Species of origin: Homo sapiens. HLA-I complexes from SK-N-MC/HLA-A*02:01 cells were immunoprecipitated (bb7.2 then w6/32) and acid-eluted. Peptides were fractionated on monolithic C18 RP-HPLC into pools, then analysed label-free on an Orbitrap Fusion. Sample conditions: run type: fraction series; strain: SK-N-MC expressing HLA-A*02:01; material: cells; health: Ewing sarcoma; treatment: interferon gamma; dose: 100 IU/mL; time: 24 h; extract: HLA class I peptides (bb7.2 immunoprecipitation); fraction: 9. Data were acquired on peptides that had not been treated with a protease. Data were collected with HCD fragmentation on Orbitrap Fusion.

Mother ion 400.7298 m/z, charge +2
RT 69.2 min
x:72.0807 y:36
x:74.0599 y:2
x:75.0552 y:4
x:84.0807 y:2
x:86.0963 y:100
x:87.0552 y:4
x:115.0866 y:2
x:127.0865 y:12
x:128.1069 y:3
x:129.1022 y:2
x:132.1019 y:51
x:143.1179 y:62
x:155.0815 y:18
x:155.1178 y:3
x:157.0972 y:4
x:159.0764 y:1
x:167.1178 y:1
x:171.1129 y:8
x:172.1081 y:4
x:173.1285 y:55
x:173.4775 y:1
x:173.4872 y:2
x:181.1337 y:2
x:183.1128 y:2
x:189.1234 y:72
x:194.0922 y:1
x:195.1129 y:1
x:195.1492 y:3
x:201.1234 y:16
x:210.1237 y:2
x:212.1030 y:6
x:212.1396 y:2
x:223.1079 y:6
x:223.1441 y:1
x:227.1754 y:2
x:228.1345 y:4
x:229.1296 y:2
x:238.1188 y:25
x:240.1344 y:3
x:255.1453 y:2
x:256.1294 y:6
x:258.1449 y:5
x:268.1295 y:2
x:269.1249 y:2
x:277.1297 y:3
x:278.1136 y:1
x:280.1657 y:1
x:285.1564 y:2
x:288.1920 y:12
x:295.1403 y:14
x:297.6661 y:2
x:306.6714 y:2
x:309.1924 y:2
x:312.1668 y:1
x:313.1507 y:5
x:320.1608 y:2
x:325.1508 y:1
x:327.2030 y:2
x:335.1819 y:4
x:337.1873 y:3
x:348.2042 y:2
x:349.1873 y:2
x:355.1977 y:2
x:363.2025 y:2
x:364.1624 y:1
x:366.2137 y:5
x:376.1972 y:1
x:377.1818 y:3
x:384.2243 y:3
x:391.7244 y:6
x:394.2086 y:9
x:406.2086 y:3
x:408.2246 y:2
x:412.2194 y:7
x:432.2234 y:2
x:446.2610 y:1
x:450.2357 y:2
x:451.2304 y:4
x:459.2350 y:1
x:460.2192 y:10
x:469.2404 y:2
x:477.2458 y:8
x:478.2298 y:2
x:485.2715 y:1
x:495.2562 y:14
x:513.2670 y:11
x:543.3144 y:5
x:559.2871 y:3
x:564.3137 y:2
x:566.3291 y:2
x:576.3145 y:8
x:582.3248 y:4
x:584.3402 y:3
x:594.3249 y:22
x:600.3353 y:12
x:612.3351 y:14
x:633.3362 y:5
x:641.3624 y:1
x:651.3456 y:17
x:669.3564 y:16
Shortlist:
#1 SLGPGTVGI: 99%
Calculated monoisotopic mass: 799.4440 Da; Explained intensity: 72%; Backbone bonds with an ion: 7 of 8; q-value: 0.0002; Source protein: Gamma-secretase subunit APH-1B (APH1B, Q8WW43); Precursor neutral mass: 799.445 Da
Ion assignments:
y1: 132.1019
y2: 189.1234
y3: 288.1920
y5: 446.2610
y6: 543.3144
y7: 600.3353
b2: 201.1234
b3: 258.1449
b4: 355.1977
b5: 412.2194
b6: 513.2670
b7: 612.3351
b8: 669.3564
y2-H2O: 171.1129
y7-H2O: 582.3248
b2-H2O: 183.1128
b3-H2O: 240.1344
b4-H2O: 337.1873
b5-H2O: 394.2086
b6-H2O: 495.2562
b7-H2O: 594.3249
b8-H2O: 651.3456
a2: 173.1285
a4: 327.2030
a5: 384.2243
a6: 485.2715
a7: 584.3402
a8: 641.3624
precursor-H2O++: 391.7244
int. GP-CO: 127.0865
int. VG-CO: 129.1022
int. GP: 155.0815
int. VG: 157.0972
int. GT: 159.0764
int. GPG: 212.1030
int. PGT-H2O: 238.1188
int. PGT: 256.1294
int. GPGT: 313.1507
imm V: 72.0807
imm T: 74.0599
imm L/I: 86.0963